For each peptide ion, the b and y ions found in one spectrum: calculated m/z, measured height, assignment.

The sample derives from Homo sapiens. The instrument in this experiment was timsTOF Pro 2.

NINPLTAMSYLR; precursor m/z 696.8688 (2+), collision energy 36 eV
228.134	43	b2
538.298	39	y4
653.362	32	b6
669.339	35	y5
740.376	27	y6
841.424	100	y7
1051.560	25	y9
1165.603	19	y10

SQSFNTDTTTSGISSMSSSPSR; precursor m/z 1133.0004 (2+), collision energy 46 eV
564.241	72	b5
620.300	100	y6
665.289	30	b6
780.316	51	b7
838.372	56	y8
881.364	62	b8
1095.510	34	y11
1170.491	82	b11
1182.542	40	y12
1600.712	26	y16

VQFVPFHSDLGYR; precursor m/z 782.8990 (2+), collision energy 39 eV
228.134	54	b2
375.203	40	b3
474.271	57	b4
508.288	92	y4
623.315	30	y5
710.347	49	y6
718.392	22	b6
847.406	36	y7
855.451	31	b7
942.483	28	b8
994.474	21	y8
1057.510	27	b9
1091.527	100	y9
1190.595	29	y10
1337.664	23	y11

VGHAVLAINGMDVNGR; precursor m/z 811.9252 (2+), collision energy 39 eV
294.156	76	b3
464.262	72	b5
560.279	100	y5
577.346	44	b6
648.383	71	b7
748.341	85	y7
761.467	81	b8
862.384	53	y8
875.510	89	b9
975.468	82	y9
1046.505	82	y10
1159.589	80	y11
1258.657	36	y12
1277.667	18	b13
1329.694	42	y13
1448.731	58	b15

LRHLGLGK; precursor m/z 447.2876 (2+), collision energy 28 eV
317.218	35	y3
374.240	24	y4
407.251	55	b3
487.324	26	y5
520.335	49	b4
577.357	35	b5
624.383	25	y6
690.441	100	b6
747.462	29	b7

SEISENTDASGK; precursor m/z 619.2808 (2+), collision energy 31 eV
217.082	39	b2
330.166	53	b3
362.203	25	y4
417.198	22	b4
477.230	18	y5
578.278	24	y6
692.321	33	y7
761.331	16	b7
821.364	23	y8
908.396	100	y9
1021.480	37	y10
1150.522	19	y11